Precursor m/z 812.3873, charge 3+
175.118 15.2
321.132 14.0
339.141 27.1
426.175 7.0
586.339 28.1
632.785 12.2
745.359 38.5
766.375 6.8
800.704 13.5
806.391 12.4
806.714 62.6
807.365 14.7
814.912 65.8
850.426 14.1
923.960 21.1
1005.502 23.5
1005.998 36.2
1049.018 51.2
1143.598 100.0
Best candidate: SNHSYFAPHGGHPAQTELLTDR
Probability: 0.90
Chemical formula: C106H155N33O34 | Monoisotopic mass: 2434.1414 Da | Precursor mass error: -0.6 ppm | Bonds covered: 9 of 21 | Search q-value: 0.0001 | From protein: S-ureidoglycine aminohydrolase (allE, Q88H35) | Position in protein: 2-23 | Organism: Pseudomonas putida | Neutral mass: 2434.140 Da | Order not fixed by the main ion series: S1-N2, H9-H12, P13-D21
Assignments: 175.118 y1+, 1143.598 y10+, 766.375 y14++, 814.912 y15++, 850.426 y16++, 923.960 y17++, 1005.502 y18++, 1049.018 y19++, 745.359 y20+++, 339.141 b3+, 426.175 b4+, 321.132 b3-H2O+, 806.391 precursor-H2O+++, 806.714 precursor-NH3+++, 1005.998 y18++ isotope

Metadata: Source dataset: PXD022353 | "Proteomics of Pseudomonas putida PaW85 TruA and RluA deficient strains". The origin of the sample is Pseudomonas putida KT2440. The sample: strain: PaW85 (KT2440 isogenic); material: whole cells; genotype: rluA deletion; medium: M9 glucose + casamino acids; time: mid-log phase. Enzyme: trypsin. Source instrument: LTQ Orbitrap XL.